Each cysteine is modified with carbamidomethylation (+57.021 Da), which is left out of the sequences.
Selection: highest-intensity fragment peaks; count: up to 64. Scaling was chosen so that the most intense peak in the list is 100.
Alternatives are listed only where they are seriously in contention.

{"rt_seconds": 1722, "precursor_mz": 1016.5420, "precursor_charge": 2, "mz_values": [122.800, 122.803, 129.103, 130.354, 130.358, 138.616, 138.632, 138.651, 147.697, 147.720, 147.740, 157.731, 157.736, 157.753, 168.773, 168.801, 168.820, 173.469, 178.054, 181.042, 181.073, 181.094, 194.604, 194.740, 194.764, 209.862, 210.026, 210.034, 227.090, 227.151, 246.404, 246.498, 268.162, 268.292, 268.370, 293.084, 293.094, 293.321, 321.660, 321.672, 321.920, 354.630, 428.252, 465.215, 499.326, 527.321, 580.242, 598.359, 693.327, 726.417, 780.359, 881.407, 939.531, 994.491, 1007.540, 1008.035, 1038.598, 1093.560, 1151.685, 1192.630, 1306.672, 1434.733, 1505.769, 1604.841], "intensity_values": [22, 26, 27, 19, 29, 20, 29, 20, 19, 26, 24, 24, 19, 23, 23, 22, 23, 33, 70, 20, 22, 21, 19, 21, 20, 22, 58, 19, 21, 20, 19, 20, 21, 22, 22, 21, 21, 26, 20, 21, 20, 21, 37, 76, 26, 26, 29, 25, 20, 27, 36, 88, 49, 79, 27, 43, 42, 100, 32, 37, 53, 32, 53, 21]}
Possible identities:
- KLADVAQNVVITSLDCGTK | near certain, 99%
PTMs: only the fixed ones | Molecular formula: C86H150N24O30S | Theoretical neutral mass: 2031.0670 Da | Precursor neutral mass: 2031.069 Da
Fragment matches:
- y1-18, 129.103
- b4, 428.252
- y4, 465.215
- a5, 499.326
- b5, 527.321
- y5, 580.242
- b6, 598.359
- y6, 693.327
- b7, 726.417
- y7, 780.359
- y8, 881.407
- b9, 939.531
- y9, 994.491
- precursor-18(2+), 1007.540
- precursor-17(2+), 1008.035
- b10, 1038.598
- y10, 1093.560
- b11, 1151.685
- y11, 1192.630
- y12, 1306.672
- y13, 1434.733
- y14, 1505.769
- y15, 1604.841

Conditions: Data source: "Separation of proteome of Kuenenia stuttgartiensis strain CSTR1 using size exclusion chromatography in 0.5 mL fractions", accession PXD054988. Sample organism: Candidatus Kuenenia stuttgartensis. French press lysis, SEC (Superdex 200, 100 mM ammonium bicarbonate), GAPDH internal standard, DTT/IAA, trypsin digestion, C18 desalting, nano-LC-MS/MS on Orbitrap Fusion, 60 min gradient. Experimental condition: run type: fraction series; strain: CSTR1; material: cell extract; extract: size exclusion fraction F4 (0.5 mL); fraction: F4. Digested with trypsin. Spectra were acquired by HCD fragmentation; the instrument was Orbitrap Fusion.